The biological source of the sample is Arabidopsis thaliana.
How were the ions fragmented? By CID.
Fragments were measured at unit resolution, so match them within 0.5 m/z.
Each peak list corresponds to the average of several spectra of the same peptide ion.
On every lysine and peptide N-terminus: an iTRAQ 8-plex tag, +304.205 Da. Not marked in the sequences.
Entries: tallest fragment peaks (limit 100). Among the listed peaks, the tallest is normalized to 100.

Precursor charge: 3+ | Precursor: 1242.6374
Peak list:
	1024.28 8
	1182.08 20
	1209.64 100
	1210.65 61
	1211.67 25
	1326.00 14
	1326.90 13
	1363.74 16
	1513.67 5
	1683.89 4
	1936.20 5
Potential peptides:
#1 PALTEIFGDDSVLQFGGGTLGHPWGNAPGAVANR [60%]
#2 something unlisted [40%]
Peak assignments:
1209.64,y12
1210.65,y12 13C
1182.08,y24^2
1363.74,b10
1326.00,y27^2
1513.67,b27-NH3^2
1936.20,y20
1683.89,b31^2